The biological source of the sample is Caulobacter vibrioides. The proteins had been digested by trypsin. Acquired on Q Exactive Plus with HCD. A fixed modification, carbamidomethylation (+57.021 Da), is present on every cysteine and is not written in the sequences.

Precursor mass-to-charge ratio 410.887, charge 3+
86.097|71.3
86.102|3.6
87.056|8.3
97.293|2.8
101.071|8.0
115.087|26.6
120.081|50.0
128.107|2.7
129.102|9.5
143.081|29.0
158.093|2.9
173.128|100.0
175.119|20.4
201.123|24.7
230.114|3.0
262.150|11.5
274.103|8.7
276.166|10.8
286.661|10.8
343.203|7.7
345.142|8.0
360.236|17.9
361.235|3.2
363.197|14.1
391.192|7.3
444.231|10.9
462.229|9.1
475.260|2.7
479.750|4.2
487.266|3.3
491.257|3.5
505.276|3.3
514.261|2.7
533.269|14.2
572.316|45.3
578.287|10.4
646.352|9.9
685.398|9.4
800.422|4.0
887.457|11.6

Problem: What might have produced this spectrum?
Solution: AAATQAALAAESR
How sure: 99%

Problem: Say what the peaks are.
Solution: y1 at 175.12 | y2 at 262.15 | y3 at 391.19 | y4 at 462.23 | y5 at 533.27 | y6 at 646.35 | b2 at 143.08 | b6 at 514.26 | y1-NH3 at 158.09 | a2 at 115.09 | imm. L/I at 86.10 | imm. Q at 101.07
Likely interfering peptide: SLAASDLPDGKR, charge 3, m/z 410.55; its peaks: b2 at 201.12 | y3 at 360.24 | y4 at 475.26 | y5 at 572.32 | y6 at 685.40 | y7 at 800.42 | y8 at 887.46